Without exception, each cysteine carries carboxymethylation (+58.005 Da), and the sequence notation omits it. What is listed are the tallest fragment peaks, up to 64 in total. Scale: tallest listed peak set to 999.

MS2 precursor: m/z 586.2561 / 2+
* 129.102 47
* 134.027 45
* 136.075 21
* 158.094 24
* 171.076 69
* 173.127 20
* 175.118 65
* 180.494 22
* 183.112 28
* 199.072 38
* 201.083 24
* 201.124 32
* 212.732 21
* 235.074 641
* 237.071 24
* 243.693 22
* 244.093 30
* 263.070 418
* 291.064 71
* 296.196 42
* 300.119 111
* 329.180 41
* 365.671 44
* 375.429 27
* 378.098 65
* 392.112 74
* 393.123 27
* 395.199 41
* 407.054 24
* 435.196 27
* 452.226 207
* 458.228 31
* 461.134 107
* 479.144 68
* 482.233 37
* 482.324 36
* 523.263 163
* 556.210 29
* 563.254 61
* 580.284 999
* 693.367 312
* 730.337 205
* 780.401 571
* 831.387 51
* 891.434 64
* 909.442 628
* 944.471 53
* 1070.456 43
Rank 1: TCESLGAGGYR
How sure: 99%
Chemical formula: C47H74N14O19S
Calculated monoisotopic mass: 1170.4975 Da
Backbone bonds with an ion: 8 of 10
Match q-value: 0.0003
Protein match: Basement membrane-specific heparan sulfate proteoglycan core protein (Hspg2, Q05793)
Taxon: Mus musculus
Residues whose order the peaks leave open: G8-Y10
Fragment assignments: 580.28 [y6], 235.07 [a2], 909.44 [y9], 780.40 [y8], 263.07 [b2], 693.37 [y7], 452.23 [y4], 523.26 [y5], 461.13 [b4-H2O], 392.11 [b3], 291.06 [int. CE], 479.14 [b4], 175.12 [y1], 378.10 [int. CES], 891.43 [y9-H2O], 563.25 [y6-NH3], 1070.46 [y10], 329.18 [int. SLGA], 201.12 [int. SL], 183.11 [int. SL-H2O], 435.20 [y4-NH3], 158.09 [y1-NH3], 136.08 [Imm-Y], 173.13 [int. SL-CO]

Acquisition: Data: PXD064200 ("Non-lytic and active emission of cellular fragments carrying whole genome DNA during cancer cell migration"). The sample derives from Mus musculus. Enzyme: trypsin. MS/MS acquired on Orbitrap Fusion.